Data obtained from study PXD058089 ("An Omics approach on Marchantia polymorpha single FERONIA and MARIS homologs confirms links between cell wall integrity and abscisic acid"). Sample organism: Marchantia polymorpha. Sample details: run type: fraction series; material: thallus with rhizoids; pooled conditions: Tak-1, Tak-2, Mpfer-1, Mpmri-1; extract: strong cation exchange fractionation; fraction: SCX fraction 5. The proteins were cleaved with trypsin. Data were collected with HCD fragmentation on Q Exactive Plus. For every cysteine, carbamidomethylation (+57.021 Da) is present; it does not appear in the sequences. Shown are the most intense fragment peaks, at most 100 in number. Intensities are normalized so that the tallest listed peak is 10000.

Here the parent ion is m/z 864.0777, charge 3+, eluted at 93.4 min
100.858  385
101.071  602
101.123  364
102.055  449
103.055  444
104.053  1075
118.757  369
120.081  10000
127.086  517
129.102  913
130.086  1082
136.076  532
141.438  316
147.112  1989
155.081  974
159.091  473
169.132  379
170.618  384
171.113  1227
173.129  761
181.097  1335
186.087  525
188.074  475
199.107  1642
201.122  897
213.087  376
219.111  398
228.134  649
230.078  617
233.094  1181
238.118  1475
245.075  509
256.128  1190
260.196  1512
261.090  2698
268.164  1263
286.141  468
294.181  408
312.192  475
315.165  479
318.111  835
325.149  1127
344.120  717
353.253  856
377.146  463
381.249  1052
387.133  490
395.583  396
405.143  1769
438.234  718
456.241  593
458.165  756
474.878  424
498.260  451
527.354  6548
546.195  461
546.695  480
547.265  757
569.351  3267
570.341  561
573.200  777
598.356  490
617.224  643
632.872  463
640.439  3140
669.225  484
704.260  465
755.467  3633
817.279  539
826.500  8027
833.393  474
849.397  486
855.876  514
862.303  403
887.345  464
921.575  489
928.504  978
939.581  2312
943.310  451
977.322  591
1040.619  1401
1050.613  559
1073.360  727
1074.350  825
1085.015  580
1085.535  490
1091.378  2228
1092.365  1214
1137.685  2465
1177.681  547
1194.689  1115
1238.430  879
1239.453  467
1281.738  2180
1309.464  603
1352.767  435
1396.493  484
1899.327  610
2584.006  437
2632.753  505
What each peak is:
102.06 immonium E
104.05 immonium M
120.08 immonium F
127.09 internal GP-CO
129.10 y1-H2O
130.09 y1-NH3
147.11 y1
155.08 internal GP
171.11 internal GL
181.10 internal PT-H2O
199.11 internal PT
213.09 internal PD
219.11 internal FA
230.08 internal ND
233.09 a2
238.12 internal GPT-H2O
256.13 internal GPT
260.20 y2
261.09 b2
268.16 internal LPG
294.18 internal PTL-H2O
312.19 internal PTL
318.11 b3
344.12 internal NDGG
377.15 a4
381.25 internal LPGL
387.13 b4-H2O
405.14 b4
527.35 y5
569.35 y11++
573.20 internal PDMND
617.22 b6
632.87 y13-NH3++
640.44 y6
755.47 y7
826.50 y8
862.30 b8
921.58 y9-H2O
939.58 y9
977.32 b9
1040.62 y10
1073.36 b11-H2O
1074.35 b11-NH3
1085.02 y22-NH3++
1091.38 b11
1137.69 y11
1177.68 y12-NH3
1194.69 y12
1238.43 b12
1281.74 y13
1309.46 b13
1352.77 y14
1396.49 b14
Ranked matches: {"MEGSPDMNDGGFASGPTLADLPGLIK": "99%"}
Modified residues: none
Elemental formula: C111H176N28O39S2
Monoisotopic mass: 2589.2091 Da
Precursor error: +0.8 ppm
Bonds covered: 19 of 25
Precursor neutral mass: 2589.211 Da
Order not fixed by the main ion series: M1-E2, P5-D6, M7-N8, P22-L24